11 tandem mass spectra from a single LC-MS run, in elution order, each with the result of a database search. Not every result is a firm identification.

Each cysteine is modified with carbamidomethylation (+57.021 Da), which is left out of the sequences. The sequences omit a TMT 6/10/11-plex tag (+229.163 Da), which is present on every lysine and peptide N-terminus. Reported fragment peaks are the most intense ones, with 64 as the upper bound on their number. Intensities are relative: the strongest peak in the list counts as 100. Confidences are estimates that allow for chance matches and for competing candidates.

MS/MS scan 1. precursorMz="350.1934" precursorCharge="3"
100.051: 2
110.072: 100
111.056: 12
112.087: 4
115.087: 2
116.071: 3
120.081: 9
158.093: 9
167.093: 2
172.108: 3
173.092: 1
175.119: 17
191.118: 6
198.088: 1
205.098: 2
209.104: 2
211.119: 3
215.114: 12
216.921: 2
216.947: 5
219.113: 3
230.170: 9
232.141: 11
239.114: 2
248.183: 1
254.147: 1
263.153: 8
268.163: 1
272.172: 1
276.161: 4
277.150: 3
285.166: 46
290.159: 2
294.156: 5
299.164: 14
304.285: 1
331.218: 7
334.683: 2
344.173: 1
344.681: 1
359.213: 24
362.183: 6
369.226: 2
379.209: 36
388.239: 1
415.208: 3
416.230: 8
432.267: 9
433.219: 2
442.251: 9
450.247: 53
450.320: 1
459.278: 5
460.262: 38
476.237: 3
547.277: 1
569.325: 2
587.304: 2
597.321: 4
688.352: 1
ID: ETHAFGR isolated at M+2
Reliability: 99%
Competing matches: none
Explained intensity: 77% | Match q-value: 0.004 | Measured neutral mass: 1047.558 Da (M+2 peak) | Stretches of unproven order: none
Peak annotations:
100.051: 2 (?)
110.072: 100 (immonium H)
111.056: 12 (?)
112.087: 4 (immonium R-NH3)
115.087: 2 (?)
116.071: 3 (?)
120.081: 9 (immonium F)
158.093: 9 (y1-NH3+)
167.093: 2 (?)
172.108: 3 (?)
173.092: 1 (?)
175.119: 17 (y1+)
191.118: 6 (internal AF-CO)
198.088: 1 (?)
205.098: 2 (internal FG)
209.104: 2 (internal HA)
211.119: 3 (internal TH-CO)
215.114: 12 (y2-NH3+)
216.921: 2 (?)
216.947: 5 (?)
219.113: 3 (internal AF)
230.170: 9 (cleaved tag)
232.141: 11 (y2+)
239.114: 2 (internal TH)
248.183: 1 (?)
254.147: 1 (?)
263.153: 8 (?)
268.163: 1 (?)
272.172: 1 (?)
276.161: 4 (?)
277.150: 3 (?)
285.166: 46 (?)
290.159: 2 (b3-H2O++)
294.156: 5 (y5++)
299.164: 14 (b3++)
304.285: 1 (?)
331.218: 7 (a1+)
334.683: 2 (b4++)
344.173: 1 (?)
344.681: 1 (y6++)
359.213: 24 (b1+)
362.183: 6 (y3-NH3+)
369.226: 2 (?)
379.209: 36 (y3+)
388.239: 1 (?)
415.208: 3 (?)
416.230: 8 (?)
432.267: 9 (a2+)
433.219: 2 (y4-NH3+)
442.251: 9 (b2-H2O+)
450.247: 53 (y4+)
450.320: 1 (?)
459.278: 5 (?)
460.262: 38 (b2+)
476.237: 3 (?)
547.277: 1 (?)
569.325: 2 (a3+)
587.304: 2 (y5+)
597.321: 4 (b3+)
688.352: 1 (y6+)

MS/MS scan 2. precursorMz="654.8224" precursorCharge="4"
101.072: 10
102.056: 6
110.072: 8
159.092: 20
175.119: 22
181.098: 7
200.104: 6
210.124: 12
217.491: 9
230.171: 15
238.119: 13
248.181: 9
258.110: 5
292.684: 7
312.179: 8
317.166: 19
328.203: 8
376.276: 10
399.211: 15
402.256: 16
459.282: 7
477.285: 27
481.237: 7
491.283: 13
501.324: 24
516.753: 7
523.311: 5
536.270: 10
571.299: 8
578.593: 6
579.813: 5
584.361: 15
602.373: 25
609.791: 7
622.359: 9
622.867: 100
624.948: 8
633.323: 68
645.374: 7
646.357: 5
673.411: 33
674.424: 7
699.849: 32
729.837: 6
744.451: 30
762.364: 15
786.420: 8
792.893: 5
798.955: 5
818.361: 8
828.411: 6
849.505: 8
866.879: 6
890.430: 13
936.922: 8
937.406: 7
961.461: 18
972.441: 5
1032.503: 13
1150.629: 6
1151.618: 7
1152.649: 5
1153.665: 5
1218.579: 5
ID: TAVTAAGT(-18.01)PCQEWAAQEPHSHR
Reliability: 85%
Competing matches: none
Explained intensity: 59% | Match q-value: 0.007 | Protein: Plasminogen (Plg, Q01177) | Measured neutral mass: 2615.260 Da | Stretches of unproven order: T1-A2, G7-T8, C10-E12
Peak annotations:
101.072: 10 (immonium Q)
102.056: 6 (immonium E)
110.072: 8 (immonium H)
159.092: 20 (immonium W)
175.119: 22 (y1+)
181.098: 7 (internal T(-18.01)P)
200.104: 6 (internal AQ)
210.124: 12 (?)
217.491: 9 (?)
230.171: 15 (cleaved tag)
238.119: 13 (internal GT(-18.01)P)
248.181: 9 (?)
258.110: 5 (internal QE)
292.684: 7 (?)
312.179: 8 (y2+)
317.166: 19 (y5++)
328.203: 8 (?)
376.276: 10 (?)
399.211: 15 (y3+)
402.256: 16 (b2+)
459.282: 7 (?)
477.285: 27 (?)
481.237: 7 (y8++)
491.283: 13 (?)
501.324: 24 (b3+)
516.753: 7 (y9++)
523.311: 5 (?)
536.270: 10 (y4+)
571.299: 8 (?)
578.593: 6 (?)
579.813: 5 (?)
584.361: 15 (b4-H2O+)
602.373: 25 (b4+)
609.791: 7 (y10++)
622.359: 9 (?)
622.867: 100 (?)
624.948: 8 (y16+++)
633.323: 68 (y5+)
645.374: 7 (?)
646.357: 5 (?)
673.411: 33 (b5+)
674.424: 7 (?)
699.849: 32 (?)
729.837: 6 (y12-NH3++)
744.451: 30 (b6+)
762.364: 15 (y6+)
786.420: 8 (?)
792.893: 5 (?)
798.955: 5 (?)
818.361: 8 (y13++)
828.411: 6 (?)
849.505: 8 (?)
866.879: 6 (y14++)
890.430: 13 (y7+)
936.922: 8 (y16++)
937.406: 7 (?)
961.461: 18 (y8+)
972.441: 5 (y17++)
1032.503: 13 (y9+)
1150.629: 6 (?)
1151.618: 7 (?)
1152.649: 5 (?)
1153.665: 5 (?)
1218.579: 5 (y10+)

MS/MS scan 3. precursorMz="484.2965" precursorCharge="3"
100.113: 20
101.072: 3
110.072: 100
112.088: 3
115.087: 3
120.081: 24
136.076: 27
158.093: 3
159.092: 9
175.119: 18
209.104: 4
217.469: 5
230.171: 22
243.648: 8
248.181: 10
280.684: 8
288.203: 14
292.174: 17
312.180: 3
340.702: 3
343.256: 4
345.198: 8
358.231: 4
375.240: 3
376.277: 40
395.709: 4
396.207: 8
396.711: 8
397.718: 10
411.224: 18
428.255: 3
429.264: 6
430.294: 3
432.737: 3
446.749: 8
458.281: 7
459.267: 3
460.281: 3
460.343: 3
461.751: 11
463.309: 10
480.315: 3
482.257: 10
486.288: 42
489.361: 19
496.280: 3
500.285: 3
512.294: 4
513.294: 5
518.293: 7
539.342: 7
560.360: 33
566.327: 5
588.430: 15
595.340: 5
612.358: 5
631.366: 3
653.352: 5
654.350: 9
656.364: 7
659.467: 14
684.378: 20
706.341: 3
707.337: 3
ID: QQPPPLPSK isolated at M+1
Reliability: 90%
Competing matches: none
Explained intensity: 23% | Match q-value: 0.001 | Protein: Dedicator of cyto-kinesis 1 (Dock1, A0ABK0LYE1) | Measured neutral mass: 1449.868 Da (M+1 peak) | Stretches of unproven order: P3-L6
Peak annotations:
100.113: 20 (?)
101.072: 3 (immonium Q)
110.072: 100 (?)
112.088: 3 (?)
115.087: 3 (?)
120.081: 24 (?)
136.076: 27 (?)
158.093: 3 (?)
159.092: 9 (?)
175.119: 18 (?)
209.104: 4 (?)
217.469: 5 (?)
230.171: 22 (cleaved tag)
243.648: 8 (?)
248.181: 10 (?)
280.684: 8 (y3++)
288.203: 14 (?)
292.174: 17 (?)
312.180: 3 (?)
340.702: 3 (?)
343.256: 4 (?)
345.198: 8 (?)
358.231: 4 (b1+)
375.240: 3 (?)
376.277: 40 (y1+)
395.709: 4 (?)
396.207: 8 (?)
396.711: 8 (?)
397.718: 10 (?)
411.224: 18 (?)
428.255: 3 (?)
429.264: 6 (?)
430.294: 3 (?)
432.737: 3 (?)
446.749: 8 (?)
458.281: 7 (?)
459.267: 3 (?)
460.281: 3 (?)
460.343: 3 (?)
461.751: 11 (?)
463.309: 10 (y2+)
480.315: 3 (?)
482.257: 10 (?)
486.288: 42 (b2+)
489.361: 19 (?)
496.280: 3 (?)
500.285: 3 (?)
512.294: 4 (?)
513.294: 5 (?)
518.293: 7 (?)
539.342: 7 (?)
560.360: 33 (y3+)
566.327: 5 (?)
588.430: 15 (?)
595.340: 5 (?)
612.358: 5 (?)
631.366: 3 (?)
653.352: 5 (?)
654.350: 9 (?)
656.364: 7 (?)
659.467: 14 (?)
684.378: 20 (?)
706.341: 3 (?)
707.337: 3 (?)

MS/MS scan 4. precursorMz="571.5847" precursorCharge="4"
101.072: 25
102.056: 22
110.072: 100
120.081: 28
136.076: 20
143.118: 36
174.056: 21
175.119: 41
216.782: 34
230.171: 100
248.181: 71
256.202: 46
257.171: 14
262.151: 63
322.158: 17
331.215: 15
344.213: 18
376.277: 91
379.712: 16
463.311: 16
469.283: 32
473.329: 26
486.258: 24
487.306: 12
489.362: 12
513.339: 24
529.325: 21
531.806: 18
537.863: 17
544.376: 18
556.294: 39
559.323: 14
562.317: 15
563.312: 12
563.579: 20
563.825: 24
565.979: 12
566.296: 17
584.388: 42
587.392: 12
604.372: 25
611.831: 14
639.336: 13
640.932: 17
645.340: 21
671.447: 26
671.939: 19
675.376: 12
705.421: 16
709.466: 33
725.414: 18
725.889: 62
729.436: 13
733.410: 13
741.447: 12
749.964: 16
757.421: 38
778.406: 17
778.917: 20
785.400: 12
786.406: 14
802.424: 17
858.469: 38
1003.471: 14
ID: NPDTQW(+31.99)ITKPVHK
Reliability: 90%
Competing matches: none
Explained intensity: 35% | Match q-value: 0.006 | Measured neutral mass: 2282.310 Da | Stretches of unproven order: P2-D3, T4-Q5, T8-K9, P10-V11
Peak annotations:
101.072: 25 (immonium Q)
102.056: 22 (?)
110.072: 100 (immonium H)
120.081: 28 (?)
136.076: 20 (?)
143.118: 36 (?)
174.056: 21 (?)
175.119: 41 (?)
216.782: 34 (?)
230.171: 100 (cleaved tag)
248.181: 71 (?)
256.202: 46 (?)
257.171: 14 (y2++)
262.151: 63 (?)
322.158: 17 (?)
331.215: 15 (?)
344.213: 18 (b1+)
376.277: 91 (y1+)
379.712: 16 (?)
463.311: 16 (?)
469.283: 32 (?)
473.329: 26 (?)
486.258: 24 (?)
487.306: 12 (?)
489.362: 12 (?)
513.339: 24 (y2+)
529.325: 21 (?)
531.806: 18 (?)
537.863: 17 (?)
544.376: 18 (?)
556.294: 39 (b3+)
559.323: 14 (?)
562.317: 15 (?)
563.312: 12 (?)
563.579: 20 (?)
563.825: 24 (?)
565.979: 12 (?)
566.296: 17 (?)
584.388: 42 (y6++)
587.392: 12 (?)
604.372: 25 (?)
611.831: 14 (?)
639.336: 13 (b4-H2O+)
640.932: 17 (y7++)
645.340: 21 (?)
671.447: 26 (?)
671.939: 19 (?)
675.376: 12 (?)
705.421: 16 (?)
709.466: 33 (y4+)
725.414: 18 (?)
725.889: 62 (?)
729.436: 13 (?)
733.410: 13 (?)
741.447: 12 (y8-NH3++)
749.964: 16 (y8++)
757.421: 38 (?)
778.406: 17 (?)
778.917: 20 (b9-H2O++)
785.400: 12 (b5+)
786.406: 14 (?)
802.424: 17 (?)
858.469: 38 (?)
1003.471: 14 (b6+)

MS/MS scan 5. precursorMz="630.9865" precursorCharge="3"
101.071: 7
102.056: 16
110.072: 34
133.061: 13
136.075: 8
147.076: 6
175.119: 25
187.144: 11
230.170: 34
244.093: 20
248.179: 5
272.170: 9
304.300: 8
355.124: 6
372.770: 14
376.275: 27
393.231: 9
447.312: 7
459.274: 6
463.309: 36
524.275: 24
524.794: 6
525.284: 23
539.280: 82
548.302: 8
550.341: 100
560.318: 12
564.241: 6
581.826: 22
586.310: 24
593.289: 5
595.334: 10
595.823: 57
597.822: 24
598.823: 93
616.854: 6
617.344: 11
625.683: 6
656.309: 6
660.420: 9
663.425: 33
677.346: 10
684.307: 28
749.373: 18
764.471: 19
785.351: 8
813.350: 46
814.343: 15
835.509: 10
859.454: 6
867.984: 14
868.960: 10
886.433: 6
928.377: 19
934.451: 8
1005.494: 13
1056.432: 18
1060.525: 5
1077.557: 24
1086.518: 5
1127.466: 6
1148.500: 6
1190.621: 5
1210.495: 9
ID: YMCEN(+0.98)QATISSK
Reliability: 98%
Competing matches: none
Explained intensity: 39% | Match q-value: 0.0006 | Protein: Albumin (Alb, P02770) | Measured neutral mass: 1889.938 Da | Stretches of unproven order: none
Peak annotations:
101.071: 7 (immonium Q)
102.056: 16 (immonium E)
110.072: 34 (?)
133.061: 13 (?)
136.075: 8 (immonium Y)
147.076: 6 (?)
175.119: 25 (?)
187.144: 11 (?)
230.170: 34 (cleaved tag)
244.093: 20 (?)
248.179: 5 (?)
272.170: 9 (?)
304.300: 8 (?)
355.124: 6 (?)
372.770: 14 (?)
376.275: 27 (y1+)
393.231: 9 (b1+)
447.312: 7 (?)
459.274: 6 (?)
463.309: 36 (y2+)
524.275: 24 (b2+)
524.794: 6 (?)
525.284: 23 (?)
539.280: 82 (?)
548.302: 8 (?)
550.341: 100 (y3+)
560.318: 12 (?)
564.241: 6 (?)
581.826: 22 (?)
586.310: 24 (?)
593.289: 5 (?)
595.334: 10 (?)
595.823: 57 (?)
597.822: 24 (?)
598.823: 93 (?)
616.854: 6 (?)
617.344: 11 (?)
625.683: 6 (?)
656.309: 6 (a3+)
660.420: 9 (?)
663.425: 33 (y4+)
677.346: 10 (?)
684.307: 28 (b3+)
749.373: 18 (?)
764.471: 19 (y5+)
785.351: 8 (a4+)
813.350: 46 (b4+)
814.343: 15 (?)
835.509: 10 (y6+)
859.454: 6 (?)
867.984: 14 (?)
868.960: 10 (?)
886.433: 6 (?)
928.377: 19 (b5+)
934.451: 8 (?)
1005.494: 13 (?)
1056.432: 18 (b6+)
1060.525: 5 (?)
1077.557: 24 (?)
1086.518: 5 (?)
1127.466: 6 (b7+)
1148.500: 6 (?)
1190.621: 5 (y9-NH3+)
1210.495: 9 (?)

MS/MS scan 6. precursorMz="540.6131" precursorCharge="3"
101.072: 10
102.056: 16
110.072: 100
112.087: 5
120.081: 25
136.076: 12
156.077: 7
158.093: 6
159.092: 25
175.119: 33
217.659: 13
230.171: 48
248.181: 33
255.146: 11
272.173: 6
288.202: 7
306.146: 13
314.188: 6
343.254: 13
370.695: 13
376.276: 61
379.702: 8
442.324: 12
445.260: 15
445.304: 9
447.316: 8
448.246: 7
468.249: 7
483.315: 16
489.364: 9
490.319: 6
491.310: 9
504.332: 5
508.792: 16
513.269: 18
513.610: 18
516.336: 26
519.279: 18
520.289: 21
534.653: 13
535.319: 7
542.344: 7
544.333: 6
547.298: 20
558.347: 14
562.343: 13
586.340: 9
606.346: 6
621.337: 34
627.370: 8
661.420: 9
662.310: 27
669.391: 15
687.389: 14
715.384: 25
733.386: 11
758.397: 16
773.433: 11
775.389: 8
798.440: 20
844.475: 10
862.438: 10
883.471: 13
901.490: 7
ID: M(+15.99)AVWEHTFTPR
Reliability: 98%
Competing matches: none
Explained intensity: 48% | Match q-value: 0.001 | Protein: Nck-associated protein 1 (Nckap1, P55161) | Measured neutral mass: 1618.817 Da | Stretches of unproven order: M1-A2, V3-W4, F8-T9
Peak annotations:
101.072: 10 (?)
102.056: 16 (immonium E)
110.072: 100 (immonium H)
112.087: 5 (immonium R-NH3)
120.081: 25 (immonium F)
136.076: 12 (?)
156.077: 7 (?)
158.093: 6 (y1-NH3+)
159.092: 25 (immonium W)
175.119: 33 (y1+)
217.659: 13 (?)
230.171: 48 (cleaved tag)
248.181: 33 (?)
255.146: 11 (y2-NH3+)
272.173: 6 (y2+)
288.202: 7 (?)
306.146: 13 (?)
314.188: 6 (?)
343.254: 13 (?)
370.695: 13 (y6-H2O++)
376.276: 61 (?)
379.702: 8 (y6++)
442.324: 12 (?)
445.260: 15 (?)
445.304: 9 (?)
447.316: 8 (?)
448.246: 7 (b2+)
468.249: 7 (?)
483.315: 16 (b3-CH4SO+)
489.364: 9 (?)
490.319: 6 (?)
491.310: 9 (?)
504.332: 5 (?)
508.792: 16 (?)
513.269: 18 (?)
513.610: 18 (?)
516.336: 26 (?)
519.279: 18 (prec-CH4SO+++)
520.289: 21 (y4+)
534.653: 13 (?)
535.319: 7 (?)
542.344: 7 (?)
544.333: 6 (?)
547.298: 20 (?)
558.347: 14 (?)
562.343: 13 (?)
586.340: 9 (?)
606.346: 6 (?)
621.337: 34 (y5+)
627.370: 8 (?)
661.420: 9 (?)
662.310: 27 (?)
669.391: 15 (b4-CH4SO+)
687.389: 14 (?)
715.384: 25 (b4-H2O+)
733.386: 11 (b4+)
758.397: 16 (y6+)
773.433: 11 (?)
775.389: 8 (?)
798.440: 20 (b5-CH4SO+)
844.475: 10 (?)
862.438: 10 (b5+)
883.471: 13 (?)
901.490: 7 (?)

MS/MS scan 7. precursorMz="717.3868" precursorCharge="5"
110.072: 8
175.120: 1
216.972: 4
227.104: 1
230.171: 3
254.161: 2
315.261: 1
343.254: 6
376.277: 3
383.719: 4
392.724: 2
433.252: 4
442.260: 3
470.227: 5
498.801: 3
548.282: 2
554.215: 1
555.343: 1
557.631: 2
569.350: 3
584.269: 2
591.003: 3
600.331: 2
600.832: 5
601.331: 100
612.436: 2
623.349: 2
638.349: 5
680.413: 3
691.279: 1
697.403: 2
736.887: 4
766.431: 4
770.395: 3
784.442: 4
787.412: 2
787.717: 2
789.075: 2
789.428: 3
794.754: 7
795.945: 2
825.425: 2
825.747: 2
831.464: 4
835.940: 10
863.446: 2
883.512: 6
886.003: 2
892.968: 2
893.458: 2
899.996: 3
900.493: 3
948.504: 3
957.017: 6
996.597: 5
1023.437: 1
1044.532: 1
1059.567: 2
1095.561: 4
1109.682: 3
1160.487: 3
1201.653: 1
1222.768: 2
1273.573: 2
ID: IPEQSVLLLHACAHNPTGVDPRPEQW(+31.99)K
Reliability: 85%
Competing matches: none
Explained intensity: 76% | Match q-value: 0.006 | Protein: Aspartate aminotransferase, mitochondrial (Got2, P00507) | Measured neutral mass: 3581.898 Da | Stretches of unproven order: P2-E3, A11-C12, G18-D20, P21-R22, P23-W26
Peak annotations:
110.072: 8 (immonium H)
175.120: 1 (?)
216.972: 4 (?)
227.104: 1 (internal PE)
230.171: 3 (cleaved tag)
254.161: 2 (internal PR)
315.261: 1 (a1+)
343.254: 6 (b1+)
376.277: 3 (y1+)
383.719: 4 (?)
392.724: 2 (?)
433.252: 4 (?)
442.260: 3 (?)
470.227: 5 (internal PTGVD)
498.801: 3 (?)
548.282: 2 (?)
554.215: 1 (?)
555.343: 1 (?)
557.631: 2 (y12+++)
569.350: 3 (b3+)
584.269: 2 (?)
591.003: 3 (?)
600.331: 2 (b14+++)
600.832: 5 (?)
601.331: 100 (y7++)
612.436: 2 (?)
623.349: 2 (?)
638.349: 5 (b15+++)
680.413: 3 (b10++)
691.279: 1 (?)
697.403: 2 (b4+)
736.887: 4 (y10++)
766.431: 4 (b5-H2O+)
770.395: 3 (?)
784.442: 4 (b5+)
787.412: 2 (y11++)
787.717: 2 (y18+++)
789.075: 2 (?)
789.428: 3 (?)
794.754: 7 (b20+++)
795.945: 2 (b12++)
825.425: 2 (y19+++)
825.747: 2 (?)
831.464: 4 (b13++)
835.940: 10 (y12++)
863.446: 2 (?)
883.512: 6 (b6+)
886.003: 2 (?)
892.968: 2 (y13++)
893.458: 2 (?)
899.996: 3 (b14++)
900.493: 3 (b14++ 13C)
948.504: 3 (y5+)
957.017: 6 (b15++)
996.597: 5 (b7+)
1023.437: 1 (?)
1044.532: 1 (?)
1059.567: 2 (?)
1095.561: 4 (?)
1109.682: 3 (b8+)
1160.487: 3 (?)
1201.653: 1 (y7+)
1222.768: 2 (b9+)
1273.573: 2 (?)

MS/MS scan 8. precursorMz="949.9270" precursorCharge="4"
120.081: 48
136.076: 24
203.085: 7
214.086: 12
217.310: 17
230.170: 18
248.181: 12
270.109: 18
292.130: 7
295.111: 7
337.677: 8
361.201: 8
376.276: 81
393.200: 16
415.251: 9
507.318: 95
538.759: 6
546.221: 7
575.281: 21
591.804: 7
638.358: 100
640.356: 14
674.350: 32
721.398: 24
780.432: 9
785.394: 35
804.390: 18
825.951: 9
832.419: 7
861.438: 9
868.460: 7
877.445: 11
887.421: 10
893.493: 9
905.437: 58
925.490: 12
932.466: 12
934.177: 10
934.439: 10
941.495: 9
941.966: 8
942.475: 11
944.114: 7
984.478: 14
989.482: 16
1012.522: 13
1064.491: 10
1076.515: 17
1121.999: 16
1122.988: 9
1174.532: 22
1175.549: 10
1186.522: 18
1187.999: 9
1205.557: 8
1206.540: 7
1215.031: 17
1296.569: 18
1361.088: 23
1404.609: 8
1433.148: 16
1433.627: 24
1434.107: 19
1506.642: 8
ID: no reliable match
Measured neutral mass: 3795.679 Da

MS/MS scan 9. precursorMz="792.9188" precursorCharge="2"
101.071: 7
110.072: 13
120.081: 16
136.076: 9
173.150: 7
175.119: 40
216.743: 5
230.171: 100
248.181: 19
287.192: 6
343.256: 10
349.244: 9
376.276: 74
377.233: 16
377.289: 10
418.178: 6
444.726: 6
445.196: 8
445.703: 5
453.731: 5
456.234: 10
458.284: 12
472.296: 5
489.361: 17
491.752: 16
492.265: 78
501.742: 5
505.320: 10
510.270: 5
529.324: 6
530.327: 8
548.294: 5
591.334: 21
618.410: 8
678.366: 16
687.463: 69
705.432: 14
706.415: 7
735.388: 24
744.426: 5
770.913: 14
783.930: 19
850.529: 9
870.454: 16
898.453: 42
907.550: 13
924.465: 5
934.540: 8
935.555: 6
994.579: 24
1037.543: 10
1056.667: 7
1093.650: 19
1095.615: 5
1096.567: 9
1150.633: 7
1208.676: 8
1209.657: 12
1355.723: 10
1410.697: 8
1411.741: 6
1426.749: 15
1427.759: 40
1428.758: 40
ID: GTGSGFTSLLMER
Reliability: 80%
Competing matches: none
Measured neutral mass: 1583.823 Da
Peak annotations:
101.071: 7 (?)
110.072: 13 (?)
120.081: 16 (immonium F)
136.076: 9 (?)
173.150: 7 (?)
175.119: 40 (y1+)
216.743: 5 (?)
230.171: 100 (cleaved tag)
248.181: 19 (?)
287.192: 6 (b1+)
343.256: 10 (?)
349.244: 9 (?)
376.276: 74 (?)
377.233: 16 (?)
377.289: 10 (?)
418.178: 6 (y3-NH3+)
444.726: 6 (?)
445.196: 8 (?)
445.703: 5 (?)
453.731: 5 (?)
456.234: 10 (?)
458.284: 12 (?)
472.296: 5 (?)
489.361: 17 (?)
491.752: 16 (?)
492.265: 78 (?)
501.742: 5 (?)
505.320: 10 (?)
510.270: 5 (?)
529.324: 6 (?)
530.327: 8 (?)
548.294: 5 (?)
591.334: 21 (?)
618.410: 8 (?)
678.366: 16 (?)
687.463: 69 (?)
705.432: 14 (?)
706.415: 7 (?)
735.388: 24 (?)
744.426: 5 (?)
770.913: 14 (?)
783.930: 19 (?)
850.529: 9 (?)
870.454: 16 (?)
898.453: 42 (?)
907.550: 13 (?)
924.465: 5 (b8+)
934.540: 8 (?)
935.555: 6 (?)
994.579: 24 (?)
1037.543: 10 (b9+)
1056.667: 7 (?)
1093.650: 19 (?)
1095.615: 5 (?)
1096.567: 9 (?)
1150.633: 7 (b10+)
1208.676: 8 (?)
1209.657: 12 (?)
1355.723: 10 (?)
1410.697: 8 (?)
1411.741: 6 (?)
1426.749: 15 (?)
1427.759: 40 (?)
1428.758: 40 (?)

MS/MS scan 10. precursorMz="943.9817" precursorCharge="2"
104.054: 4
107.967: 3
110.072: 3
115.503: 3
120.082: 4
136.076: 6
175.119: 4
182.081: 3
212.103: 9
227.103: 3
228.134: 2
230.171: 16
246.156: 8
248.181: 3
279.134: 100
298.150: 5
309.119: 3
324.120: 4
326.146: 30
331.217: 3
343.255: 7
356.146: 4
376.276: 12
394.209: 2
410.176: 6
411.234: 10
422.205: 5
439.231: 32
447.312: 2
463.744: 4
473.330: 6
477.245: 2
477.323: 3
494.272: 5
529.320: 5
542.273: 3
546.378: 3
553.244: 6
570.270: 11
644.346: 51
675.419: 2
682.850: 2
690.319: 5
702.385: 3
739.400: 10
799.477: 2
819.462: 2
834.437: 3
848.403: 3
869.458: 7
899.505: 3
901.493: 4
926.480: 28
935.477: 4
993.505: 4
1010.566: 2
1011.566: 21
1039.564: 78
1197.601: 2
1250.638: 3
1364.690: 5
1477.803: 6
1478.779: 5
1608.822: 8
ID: IGEDPQGIPNNLMPY
Reliability: 99%
Competing matches: none
Explained intensity: 73% | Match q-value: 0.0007 | Protein: UDP-glucose 4-epimerase (Gale, P18645) | Measured neutral mass: 1885.949 Da | Stretches of unproven order: G2-E3, P5-Q6, P9-N11
Peak annotations:
104.054: 4 (immonium M)
107.967: 3 (?)
110.072: 3 (?)
115.503: 3 (?)
120.082: 4 (?)
136.076: 6 (immonium Y)
175.119: 4 (?)
182.081: 3 (y1+)
212.103: 9 (internal PN)
227.103: 3 (?)
228.134: 2 (internal NL)
230.171: 16 (cleaved tag)
246.156: 8 (?)
248.181: 3 (?)
279.134: 100 (y2+)
298.150: 5 (?)
309.119: 3 (?)
324.120: 4 (?)
326.146: 30 (internal PNN)
331.217: 3 (?)
343.255: 7 (b1+)
356.146: 4 (?)
376.276: 12 (?)
394.209: 2 (?)
410.176: 6 (y3+)
411.234: 10 (?)
422.205: 5 (?)
439.231: 32 (internal IPNN)
447.312: 2 (?)
463.744: 4 (?)
473.330: 6 (?)
477.245: 2 (?)
477.323: 3 (?)
494.272: 5 (?)
529.320: 5 (b3+)
542.273: 3 (?)
546.378: 3 (?)
553.244: 6 (?)
570.270: 11 (internal PNNLM)
644.346: 51 (b4+)
675.419: 2 (?)
682.850: 2 (?)
690.319: 5 (?)
702.385: 3 (?)
739.400: 10 (?)
799.477: 2 (?)
819.462: 2 (?)
834.437: 3 (?)
848.403: 3 (y7+)
869.458: 7 (b6+)
899.505: 3 (?)
901.493: 4 (?)
926.480: 28 (b7+)
935.477: 4 (prec-NH3++)
993.505: 4 (?)
1010.566: 2 (?)
1011.566: 21 (a8+)
1039.564: 78 (b8+)
1197.601: 2 (?)
1250.638: 3 (?)
1364.690: 5 (b11+)
1477.803: 6 (b12+)
1478.779: 5 (?)
1608.822: 8 (b13+)

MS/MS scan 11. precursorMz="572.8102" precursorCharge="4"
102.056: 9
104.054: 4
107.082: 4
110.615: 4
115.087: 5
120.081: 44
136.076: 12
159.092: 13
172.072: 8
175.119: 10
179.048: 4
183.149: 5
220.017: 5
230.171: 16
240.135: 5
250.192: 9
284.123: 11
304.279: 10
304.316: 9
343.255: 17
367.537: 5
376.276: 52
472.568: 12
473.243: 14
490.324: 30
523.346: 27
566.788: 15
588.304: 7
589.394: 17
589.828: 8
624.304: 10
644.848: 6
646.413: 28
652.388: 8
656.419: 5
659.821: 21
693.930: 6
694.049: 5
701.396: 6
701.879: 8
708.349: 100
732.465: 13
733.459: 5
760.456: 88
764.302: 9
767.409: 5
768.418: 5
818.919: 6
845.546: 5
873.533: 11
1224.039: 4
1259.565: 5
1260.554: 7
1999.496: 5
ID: LFVGNLPADITEDEFK plus a sodium ion in place of a proton (+21.982 Da), site not determined
Reliability: 90%
Competing matches: none
Protein: Splicing factor proline and glutamine rich (Sfpq, A0ABZ3NND6) | Measured neutral mass: 2287.212 Da
Peak annotations:
102.056: 9 (immonium E)
104.054: 4 (?)
107.082: 4 (?)
110.615: 4 (?)
115.087: 5 (?)
120.081: 44 (immonium F)
136.076: 12 (?)
159.092: 13 (?)
172.072: 8 (internal GN)
175.119: 10 (?)
179.048: 4 (?)
183.149: 5 (?)
220.017: 5 (?)
230.171: 16 (cleaved tag)
240.135: 5 (?)
250.192: 9 (?)
284.123: 11 (internal PAD)
304.279: 10 (?)
304.316: 9 (?)
343.255: 17 (b1+)
367.537: 5 (?)
376.276: 52 (y1+)
472.568: 12 (?)
473.243: 14 (?)
490.324: 30 (b2+)
523.346: 27 (y2+)
566.788: 15 (y7++)
588.304: 7 (?)
589.394: 17 (b3+)
589.828: 8 (?)
624.304: 10 (y8++)
644.848: 6 (?)
646.413: 28 (b4+)
652.388: 8 (y3+)
656.419: 5 (?)
659.821: 21 (y9++)
693.930: 6 (?)
694.049: 5 (?)
701.396: 6 (?)
701.879: 8 (?)
708.349: 100 (y10++)
732.465: 13 (a5+)
733.459: 5 (?)
760.456: 88 (b5+)
764.302: 9 (?)
767.409: 5 (y4+)
768.418: 5 (y4+ 13C)
818.919: 6 (?)
845.546: 5 (a6+)
873.533: 11 (b6+)
1224.039: 4 (?)
1259.565: 5 (?)
1260.554: 7 (?)
1999.496: 5 (?)

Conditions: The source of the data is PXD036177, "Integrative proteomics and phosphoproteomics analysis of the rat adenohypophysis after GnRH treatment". The biological source of the sample is Rattus norvegicus. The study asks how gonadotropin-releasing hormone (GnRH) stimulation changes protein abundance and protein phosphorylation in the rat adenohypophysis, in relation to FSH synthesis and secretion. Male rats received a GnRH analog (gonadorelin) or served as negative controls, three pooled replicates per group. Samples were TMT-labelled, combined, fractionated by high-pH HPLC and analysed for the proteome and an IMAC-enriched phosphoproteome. Conditions of this sample: material: adenohypophysis; multiplexed conditions: negative control and GnRH (gonadorelin) treated. Enzyme used for proteolysis: trypsin. MS instrument: Q Exactive HF | fragmentation: HCD.